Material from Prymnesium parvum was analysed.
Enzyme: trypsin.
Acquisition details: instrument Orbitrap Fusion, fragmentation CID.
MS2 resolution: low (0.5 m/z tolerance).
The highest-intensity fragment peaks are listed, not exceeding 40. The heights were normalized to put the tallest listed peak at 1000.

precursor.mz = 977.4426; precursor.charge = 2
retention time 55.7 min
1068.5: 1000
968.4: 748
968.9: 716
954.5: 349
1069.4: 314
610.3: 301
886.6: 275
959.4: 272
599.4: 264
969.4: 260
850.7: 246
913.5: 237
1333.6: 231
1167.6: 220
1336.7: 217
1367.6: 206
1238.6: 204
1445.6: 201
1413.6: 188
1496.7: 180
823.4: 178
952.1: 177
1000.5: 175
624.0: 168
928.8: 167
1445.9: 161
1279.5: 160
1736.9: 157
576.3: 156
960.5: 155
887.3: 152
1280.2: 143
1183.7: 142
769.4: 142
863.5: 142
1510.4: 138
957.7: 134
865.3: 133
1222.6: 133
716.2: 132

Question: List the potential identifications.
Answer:
1) EKAEEEAVNAQMDQYAK, probability 99%

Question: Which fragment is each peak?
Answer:
ion	m/z
b6	716.2
b7-H2O	769.4
b8	886.6
y8	954.5
p-H2O^2+	968.4
b9	1000.5
y9	1068.5
y9 isotope	1069.4
y10	1167.6
y11	1238.6
y12	1367.6
b13	1445.6
y13	1496.7
b15	1736.9

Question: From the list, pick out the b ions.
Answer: b6, b8, b9, b13 and b15.

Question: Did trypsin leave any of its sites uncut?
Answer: 1 (after K2).

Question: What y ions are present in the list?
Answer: y8, y9, y10, y11, y12 and y13.